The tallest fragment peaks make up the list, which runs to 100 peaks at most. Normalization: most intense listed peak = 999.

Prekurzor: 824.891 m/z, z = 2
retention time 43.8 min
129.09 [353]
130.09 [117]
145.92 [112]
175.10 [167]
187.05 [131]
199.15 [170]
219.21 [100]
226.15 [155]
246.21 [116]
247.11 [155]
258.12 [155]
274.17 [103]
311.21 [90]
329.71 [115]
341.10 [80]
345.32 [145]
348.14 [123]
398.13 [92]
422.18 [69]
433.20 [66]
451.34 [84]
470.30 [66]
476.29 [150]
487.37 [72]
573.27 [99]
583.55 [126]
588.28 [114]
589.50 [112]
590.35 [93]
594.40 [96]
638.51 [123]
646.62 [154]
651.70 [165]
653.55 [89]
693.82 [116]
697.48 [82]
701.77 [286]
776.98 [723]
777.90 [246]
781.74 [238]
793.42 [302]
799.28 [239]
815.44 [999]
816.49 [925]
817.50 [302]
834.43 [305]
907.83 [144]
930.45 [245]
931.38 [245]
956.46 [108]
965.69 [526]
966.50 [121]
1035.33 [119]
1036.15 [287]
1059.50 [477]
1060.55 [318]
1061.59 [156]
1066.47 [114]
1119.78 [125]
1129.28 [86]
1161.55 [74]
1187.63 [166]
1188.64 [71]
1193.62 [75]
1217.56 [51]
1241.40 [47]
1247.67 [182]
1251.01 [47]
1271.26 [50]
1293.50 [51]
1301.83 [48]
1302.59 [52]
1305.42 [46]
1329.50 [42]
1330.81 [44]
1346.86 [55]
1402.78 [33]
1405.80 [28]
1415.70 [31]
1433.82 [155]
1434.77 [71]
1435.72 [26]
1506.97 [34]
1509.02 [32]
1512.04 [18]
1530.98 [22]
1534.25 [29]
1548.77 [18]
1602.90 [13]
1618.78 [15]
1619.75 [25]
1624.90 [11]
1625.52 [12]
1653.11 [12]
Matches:
1) MDTNKEDPELMLGR 0.90
Monoisotopic mass: 1647.7596 Da | Backbone bonds with an ion: 10 of 13 | Protein match: Serine/threonine-protein kinase mTOR (Mtor, Q9JLN9)
Fragment ions: y7 815.44; y9 1059.50; y9+i 1060.55; b7 834.43; y12(2+) 701.77; y8 930.45; b8 931.38; y1 175.10; y10 1187.63; b2 247.11; y4 476.29; y3 345.32; b3 348.14; a2 219.21; b5-17 573.27; y10(2+) 594.40; y10+i 1188.64; y12 1402.78

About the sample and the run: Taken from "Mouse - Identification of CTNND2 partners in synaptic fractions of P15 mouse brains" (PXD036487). The sample analysed here came from Mus musculus. Experimental condition: strain: Swiss; material: brain synaptic membrane fraction; time: postnatal day 15. Protease: trypsin. The spectra come from Orbitrap Fusion, and fragmentation was by HCD. Fragments were measured at unit resolution, so match them within 0.5 m/z.